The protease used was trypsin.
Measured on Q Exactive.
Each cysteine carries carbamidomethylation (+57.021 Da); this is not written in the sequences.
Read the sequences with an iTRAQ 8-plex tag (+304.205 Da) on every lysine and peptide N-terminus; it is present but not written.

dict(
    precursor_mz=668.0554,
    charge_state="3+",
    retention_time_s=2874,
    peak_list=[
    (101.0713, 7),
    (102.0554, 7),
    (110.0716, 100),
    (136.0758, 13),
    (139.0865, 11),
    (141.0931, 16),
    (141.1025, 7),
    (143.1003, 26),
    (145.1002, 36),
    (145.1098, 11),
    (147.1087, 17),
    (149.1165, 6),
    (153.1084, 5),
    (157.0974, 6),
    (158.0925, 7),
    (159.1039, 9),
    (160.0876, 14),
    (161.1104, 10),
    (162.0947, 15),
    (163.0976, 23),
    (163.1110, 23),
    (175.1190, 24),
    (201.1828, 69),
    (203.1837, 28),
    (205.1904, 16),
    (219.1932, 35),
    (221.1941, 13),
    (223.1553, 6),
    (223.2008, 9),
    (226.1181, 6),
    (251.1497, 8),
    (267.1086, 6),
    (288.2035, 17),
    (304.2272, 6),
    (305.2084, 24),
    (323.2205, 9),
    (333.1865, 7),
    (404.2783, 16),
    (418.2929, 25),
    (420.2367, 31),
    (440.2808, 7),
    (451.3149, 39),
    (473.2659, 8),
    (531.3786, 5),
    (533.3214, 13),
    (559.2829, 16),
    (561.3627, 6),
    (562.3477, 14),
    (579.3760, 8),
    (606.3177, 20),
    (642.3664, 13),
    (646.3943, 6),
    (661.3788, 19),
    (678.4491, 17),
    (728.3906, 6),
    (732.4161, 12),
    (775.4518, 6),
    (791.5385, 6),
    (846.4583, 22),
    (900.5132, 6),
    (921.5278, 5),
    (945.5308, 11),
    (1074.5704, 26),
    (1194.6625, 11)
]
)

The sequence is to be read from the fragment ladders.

Precursor m/z = 668.0554, charge = 3+, neutral mass = 2001.144 Da.

In the y series, reading runs from the C-terminus and begins at water plus a proton (19.018):
y1 451.3149: +432.2971 = K(+304.21)
y2 579.3760: +128.0611 = Q
y3 678.4491: +99.0731 = V
Last y -> MH+ (whole peptide): 1323.70 = a stretch that the mass alone does not identify

From a start of one proton (1.007), the b ions read from the N-terminal end:
b1 420.2367: +419.2294 = D with the terminal +304.21
b2 533.3214: +113.0847 = L/I
b3 661.3788: +128.0574 = Q
b4 732.4161: +71.0373 = A
b5 846.4583: +114.0422 = N
b6 945.5308: +99.0725 = V
b7 1074.5704: +129.0396 = E

Across the two ladders, b 1074.5704 to the complement of y 678.4491: 250.14 = a mass that would fit H + L/I

Together the steps give DLQANVE[250.14]VQK, with each open stretch written as its mass. Read L as L or I.

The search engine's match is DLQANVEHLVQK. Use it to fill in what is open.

Gap 250.14 -> HL (250.143)
The whole peptide comes to 2001.147 Da, against 2001.144 measured.

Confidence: 0.99
What each peak is:
* 101.0713 = immonium Q
* 102.0554 = immonium E
* 110.0716 = immonium H
* 420.2367 = b_1
* 451.3149 = y_1
* 533.3214 = b_2
* 561.3627 = y_2-18
* 562.3477 = y_2-17
* 579.3760 = y_2
* 606.3177 = b_8(2+)
* 661.3788 = b_3
* 678.4491 = y_3
* 732.4161 = b_4
* 846.4583 = b_5
* 945.5308 = b_6
* 1074.5704 = b_7